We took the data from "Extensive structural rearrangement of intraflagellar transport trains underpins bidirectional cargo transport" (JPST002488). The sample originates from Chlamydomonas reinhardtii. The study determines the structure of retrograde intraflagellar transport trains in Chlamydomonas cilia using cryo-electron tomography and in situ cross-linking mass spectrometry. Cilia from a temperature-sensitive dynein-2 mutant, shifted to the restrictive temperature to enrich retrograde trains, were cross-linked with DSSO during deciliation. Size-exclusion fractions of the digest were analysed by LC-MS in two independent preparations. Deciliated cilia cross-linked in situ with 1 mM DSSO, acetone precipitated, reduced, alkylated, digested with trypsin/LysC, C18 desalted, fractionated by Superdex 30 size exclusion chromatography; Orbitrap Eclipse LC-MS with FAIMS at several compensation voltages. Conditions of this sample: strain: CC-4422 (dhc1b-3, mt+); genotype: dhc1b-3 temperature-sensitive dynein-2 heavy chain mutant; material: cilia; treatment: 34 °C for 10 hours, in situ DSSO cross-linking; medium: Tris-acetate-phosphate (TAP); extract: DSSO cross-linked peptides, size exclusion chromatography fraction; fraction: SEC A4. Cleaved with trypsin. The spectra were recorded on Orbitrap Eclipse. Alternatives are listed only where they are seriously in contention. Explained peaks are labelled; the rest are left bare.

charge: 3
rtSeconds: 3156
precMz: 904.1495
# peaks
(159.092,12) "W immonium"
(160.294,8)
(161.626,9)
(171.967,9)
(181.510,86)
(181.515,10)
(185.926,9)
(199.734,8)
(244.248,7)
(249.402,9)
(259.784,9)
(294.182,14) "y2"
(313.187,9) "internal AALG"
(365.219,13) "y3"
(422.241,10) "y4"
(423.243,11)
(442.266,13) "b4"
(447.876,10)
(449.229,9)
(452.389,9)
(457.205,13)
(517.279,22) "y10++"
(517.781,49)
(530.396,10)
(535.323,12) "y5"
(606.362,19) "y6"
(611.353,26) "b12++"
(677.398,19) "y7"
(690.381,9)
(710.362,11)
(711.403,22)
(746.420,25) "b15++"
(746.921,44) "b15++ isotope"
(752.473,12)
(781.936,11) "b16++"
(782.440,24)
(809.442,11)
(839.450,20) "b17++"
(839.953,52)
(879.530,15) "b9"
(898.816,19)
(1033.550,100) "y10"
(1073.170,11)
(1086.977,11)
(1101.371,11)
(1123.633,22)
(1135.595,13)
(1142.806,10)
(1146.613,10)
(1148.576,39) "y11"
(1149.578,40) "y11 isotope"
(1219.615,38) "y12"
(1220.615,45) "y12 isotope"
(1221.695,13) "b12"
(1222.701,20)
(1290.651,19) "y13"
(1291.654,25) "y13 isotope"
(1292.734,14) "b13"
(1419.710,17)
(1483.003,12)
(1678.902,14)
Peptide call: AKLEPVLGAWGVAQAADPQMAALGAFK
Certainty: 0.99
Formula: C124H196N32O34S
Monoisotopic mass: 2709.4312 Da
Intensity explained: 51%
Bonds covered: 14 of 26
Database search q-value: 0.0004
Organism: Chlamydomonas reinhardtii